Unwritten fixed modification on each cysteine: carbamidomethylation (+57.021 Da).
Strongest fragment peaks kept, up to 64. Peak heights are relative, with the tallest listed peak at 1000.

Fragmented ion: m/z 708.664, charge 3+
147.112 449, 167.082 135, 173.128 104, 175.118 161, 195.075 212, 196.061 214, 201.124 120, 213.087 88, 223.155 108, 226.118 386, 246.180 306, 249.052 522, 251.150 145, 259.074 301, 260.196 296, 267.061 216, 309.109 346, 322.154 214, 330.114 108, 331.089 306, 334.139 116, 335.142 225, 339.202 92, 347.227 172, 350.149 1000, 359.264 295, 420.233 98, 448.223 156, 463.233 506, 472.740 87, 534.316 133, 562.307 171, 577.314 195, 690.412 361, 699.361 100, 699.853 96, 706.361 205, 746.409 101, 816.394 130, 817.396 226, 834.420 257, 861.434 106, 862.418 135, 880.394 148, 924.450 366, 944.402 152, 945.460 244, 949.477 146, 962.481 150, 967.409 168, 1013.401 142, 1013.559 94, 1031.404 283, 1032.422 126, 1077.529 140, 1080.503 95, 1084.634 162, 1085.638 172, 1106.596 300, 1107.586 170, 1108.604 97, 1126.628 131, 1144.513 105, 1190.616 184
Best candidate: EM(ox)AEERAESLQQETESLK
Confidence: probable, 90%
Mods: oxidation on M2
Calculated mass: 2122.9688 Da
Cleavages seen: 8 of 17
From protein: Dynactin subunit 1a isoform X1 (dctn1a, A0AC58FY45)
Precursor neutral mass: 2122.970 Da
Order not shown by the fragments: E1-M2, A3-L10, T14-E15
Matched peaks: 147.112 (y1+) | 213.087 (b2-CH4SO+) | 259.074 (b2-H2O+) | 260.196 (y2+) | 330.114 (b3-H2O+) | 347.227 (y3+) | 472.740 (y8-H2O++) | 577.314 (y5+) | 706.361 (y6+) | 817.396 (y7-NH3+) | 834.420 (y7+) | 924.450 (y16++) | 945.460 (y8-NH3+) | 962.481 (y8+) | 1031.404 (b9-H2O+)

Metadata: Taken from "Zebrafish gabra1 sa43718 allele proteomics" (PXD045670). The analysed material came from Danio rerio. TCA precipitation, PreOmics iST tryptic digestion, C18 nanoLC (180 min gradient), Q Exactive Plus DDA top10 positive mode, label-free spectral counts. Recorded for this sample: material: whole brain homogenate. Enzyme: trypsin.